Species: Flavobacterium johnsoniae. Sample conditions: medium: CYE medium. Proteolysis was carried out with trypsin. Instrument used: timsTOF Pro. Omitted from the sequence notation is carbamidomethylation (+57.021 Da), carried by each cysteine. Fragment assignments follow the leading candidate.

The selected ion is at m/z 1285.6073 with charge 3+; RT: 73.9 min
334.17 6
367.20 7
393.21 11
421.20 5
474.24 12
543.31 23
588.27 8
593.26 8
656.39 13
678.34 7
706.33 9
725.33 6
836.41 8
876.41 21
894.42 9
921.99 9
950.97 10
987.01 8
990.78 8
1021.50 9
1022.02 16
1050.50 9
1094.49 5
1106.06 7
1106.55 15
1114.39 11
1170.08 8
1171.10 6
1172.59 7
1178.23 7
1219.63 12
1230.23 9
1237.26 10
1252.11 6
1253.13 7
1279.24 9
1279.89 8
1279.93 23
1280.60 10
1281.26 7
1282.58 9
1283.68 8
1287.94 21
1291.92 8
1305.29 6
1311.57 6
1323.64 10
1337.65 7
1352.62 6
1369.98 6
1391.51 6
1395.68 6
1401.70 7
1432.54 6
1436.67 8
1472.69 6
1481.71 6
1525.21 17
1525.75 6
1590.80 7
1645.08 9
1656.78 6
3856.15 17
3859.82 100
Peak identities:
| m/z | ion |
|---|---|
| 543.31 | y5 |
| 656.39 | y6 +I |
| 1219.63 | y11 |
| 836.41 | y15 2+ |
| 1021.50 | y19 2+ |
| 1106.55 | y21 2+ +GI |
| 1252.11 | y23 2+ +YQ |
| 1395.68 | y26 2+ +DAT |
| 421.20 | b4 |
| 593.26 | b6 +DG |
| 706.33 | b7 +I |
| 894.42 | b9 +TS |
| 1352.62 | b14 |
| 1401.70 | y13-H2O |
| 1472.69 | y28-NH3 2+ |
| 876.41 | b9-H2O |
| 393.21 | a4 |
| 1279.93 | parent-NH3 3+ |
Sequences that fit:
  GTYVDGITSGNDATYQGIPATTHDEASFN[Deamidated]VDIPLADK: fair, 80%
  none of these: speculative, 20%